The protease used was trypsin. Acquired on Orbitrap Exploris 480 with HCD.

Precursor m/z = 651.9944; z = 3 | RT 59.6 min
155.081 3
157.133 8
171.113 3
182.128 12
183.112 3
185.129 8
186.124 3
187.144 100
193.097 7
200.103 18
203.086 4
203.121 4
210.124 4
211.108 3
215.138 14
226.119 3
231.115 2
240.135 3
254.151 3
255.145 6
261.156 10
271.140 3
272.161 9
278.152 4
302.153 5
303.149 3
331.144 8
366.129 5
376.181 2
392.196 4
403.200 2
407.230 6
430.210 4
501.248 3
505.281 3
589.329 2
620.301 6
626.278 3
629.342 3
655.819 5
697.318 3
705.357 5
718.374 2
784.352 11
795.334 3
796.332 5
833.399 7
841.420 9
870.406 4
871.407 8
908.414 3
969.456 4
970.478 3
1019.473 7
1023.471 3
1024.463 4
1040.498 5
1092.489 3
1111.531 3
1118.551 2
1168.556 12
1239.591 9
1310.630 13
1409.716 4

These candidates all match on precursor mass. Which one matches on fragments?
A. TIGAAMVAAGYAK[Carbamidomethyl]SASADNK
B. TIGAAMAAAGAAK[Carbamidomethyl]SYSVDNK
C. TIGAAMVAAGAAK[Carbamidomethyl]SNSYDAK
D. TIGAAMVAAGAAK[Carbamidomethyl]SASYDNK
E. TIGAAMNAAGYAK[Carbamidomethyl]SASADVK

The answer is D, TIGAAMVAAGAAK[Carbamidomethyl]SASYDNK.

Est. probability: 90%
Assigned peaks: y(2) (261.156); y(3) (376.181); y(5) (626.278); y(6) (697.318); y(7) (784.352); y(8) (969.456); y(9) (1040.498); y(10) (1111.531); y(11) (1168.556); y(12) (1239.591); y(12)^2 (620.301); y(13) (1310.630); y(13)^2 (655.819); y(14) (1409.716); y(14)^2 (705.357); b(2) (215.138); b(3) (272.161); b(14)^2 (629.342); y(9)-17 (1023.471); y(17)-17^2 (833.399); b(3)-18 (254.151); a(2) (187.144); IG internal (171.113); GAA internal (200.103); AM internal (203.086); MV-28 internal (203.121); MV internal (231.115); AAGA internal (271.140); AMV internal (302.153); GAAM internal (331.144); SYD internal (366.129)